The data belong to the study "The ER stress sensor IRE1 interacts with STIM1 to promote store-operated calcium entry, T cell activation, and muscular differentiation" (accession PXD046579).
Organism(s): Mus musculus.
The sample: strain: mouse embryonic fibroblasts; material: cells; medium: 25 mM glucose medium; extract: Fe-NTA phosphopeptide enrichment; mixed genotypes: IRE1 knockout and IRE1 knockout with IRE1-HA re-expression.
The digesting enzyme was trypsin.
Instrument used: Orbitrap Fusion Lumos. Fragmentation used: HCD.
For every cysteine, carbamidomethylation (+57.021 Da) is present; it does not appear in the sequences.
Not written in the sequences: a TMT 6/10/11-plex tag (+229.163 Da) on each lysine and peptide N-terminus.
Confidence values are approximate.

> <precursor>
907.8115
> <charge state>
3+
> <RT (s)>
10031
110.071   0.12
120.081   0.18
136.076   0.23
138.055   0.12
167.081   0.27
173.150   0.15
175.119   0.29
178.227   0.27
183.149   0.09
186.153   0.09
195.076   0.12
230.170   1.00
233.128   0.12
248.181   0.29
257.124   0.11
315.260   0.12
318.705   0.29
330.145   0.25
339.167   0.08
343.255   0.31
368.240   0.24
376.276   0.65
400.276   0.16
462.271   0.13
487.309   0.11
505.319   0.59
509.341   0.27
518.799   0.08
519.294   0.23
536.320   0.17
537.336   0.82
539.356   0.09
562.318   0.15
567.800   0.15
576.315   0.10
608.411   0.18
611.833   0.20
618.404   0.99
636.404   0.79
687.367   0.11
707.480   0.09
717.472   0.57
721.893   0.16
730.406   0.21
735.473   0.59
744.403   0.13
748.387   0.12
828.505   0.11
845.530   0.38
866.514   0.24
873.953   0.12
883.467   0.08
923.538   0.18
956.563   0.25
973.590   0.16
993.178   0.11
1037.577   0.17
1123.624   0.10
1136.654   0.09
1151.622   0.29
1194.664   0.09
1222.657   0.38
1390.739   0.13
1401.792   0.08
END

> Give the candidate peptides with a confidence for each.
LGHVVMGNNAVS[Phospho]PYQQVIEK
Assignment confidence: high, 99%

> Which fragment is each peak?
110.071 is imm H, 136.076 is imm Y, 230.170 is whole tag, 257.124 is internal QQ, 315.260 is a1, 318.705 is b4 2+, 343.255 is b1, 368.240 is b5 2+, 376.276 is y1, 400.276 is b2, 462.271 is b7 2+, 487.309 is y2-H2O, 505.319 is y2, 509.341 is a3, 519.294 is b8 2+, 537.336 is b3, 567.800 is b9-NH3 2+, 576.315 is b9 2+, 608.411 is a4, 611.833 is b10 2+, 618.404 is y3, 636.404 is b4, 707.480 is a5, 717.472 is y4, 735.473 is b5, 744.403 is b13-H3PO4 2+, 828.505 is y5-NH3, 845.530 is y5, 866.514 is b6, 923.538 is b7, 956.563 is y6-NH3, 973.590 is y6, 1037.577 is b8, 1123.624 is a9, 1136.654 is y7, 1151.622 is b9, 1194.664 is a10, 1222.657 is b10, 1390.739 is b12-H3PO4, 1401.792 is y10-H3PO4

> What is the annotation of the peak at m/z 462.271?
The ion b7 2+ accounts for m/z 462.271: the first 7 residues (LGHVVMG), charge 2+.

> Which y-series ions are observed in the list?
y1, y2, y3, y4, y5, y6 and y7.